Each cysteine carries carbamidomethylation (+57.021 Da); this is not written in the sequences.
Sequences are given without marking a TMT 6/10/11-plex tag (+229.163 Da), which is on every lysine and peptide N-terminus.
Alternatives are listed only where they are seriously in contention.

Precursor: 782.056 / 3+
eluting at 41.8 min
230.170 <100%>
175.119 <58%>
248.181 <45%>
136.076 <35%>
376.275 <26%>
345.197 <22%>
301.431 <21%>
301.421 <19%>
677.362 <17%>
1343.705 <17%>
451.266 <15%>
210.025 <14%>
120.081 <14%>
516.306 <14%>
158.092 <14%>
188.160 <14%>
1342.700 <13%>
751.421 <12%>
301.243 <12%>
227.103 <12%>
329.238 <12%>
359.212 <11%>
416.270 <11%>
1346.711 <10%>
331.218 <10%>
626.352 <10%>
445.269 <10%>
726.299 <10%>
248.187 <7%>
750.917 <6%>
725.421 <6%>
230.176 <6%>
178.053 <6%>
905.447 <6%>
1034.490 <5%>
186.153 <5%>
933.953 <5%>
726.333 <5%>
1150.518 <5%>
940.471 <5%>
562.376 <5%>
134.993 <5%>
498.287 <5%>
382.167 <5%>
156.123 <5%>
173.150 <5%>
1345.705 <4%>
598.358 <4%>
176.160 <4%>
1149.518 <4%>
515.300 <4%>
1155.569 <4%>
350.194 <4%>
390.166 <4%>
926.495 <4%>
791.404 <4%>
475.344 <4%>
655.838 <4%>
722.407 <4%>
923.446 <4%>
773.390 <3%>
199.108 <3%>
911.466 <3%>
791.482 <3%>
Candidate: ERYFDRVDENNPEYLR (0.99)
Molecular formula: C100[13C]4H155N28[15N]O33
Theoretical neutral mass: 2343.1447 Da
Bond coverage: 9 of 15
Protein: Alpha-adducin (Add1, Q9QYC0)
Position in protein: 22-37
Stretches of unproven order: R2-D5, R6-V7, P12-E13, Y14-L15
Peak annotations: 175.119 y1 | 451.266 y3 | 677.362 y5 | 791.404 y6 | 905.447 y7 | 1034.490 y8 | 1149.518 y9 | 359.212 b1 | 940.471 b5 | 655.838 b8++ | 158.092 y1-NH3 | 773.390 y6-H2O | 498.287 b2-NH3 | 923.446 b5-NH3 | 331.218 a1 | 390.166 int(PEY) | 120.081 immonium F | 136.076 immonium Y | 230.170 intact tag | 1150.518 y9 13C

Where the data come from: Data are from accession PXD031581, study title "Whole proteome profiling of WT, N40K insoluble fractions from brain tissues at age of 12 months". The sample material stems from Mus musculus. Sample details: run type: fraction series; material: hippocampus; time: 12 months of age; extract: RIPA-insoluble fraction (8 M urea, 2% SDS); tmt mix: wild type and N40K transgenic; fraction: 28. Protease used: trypsin. MS/MS on Q Exactive HF, fragmentation by HCD.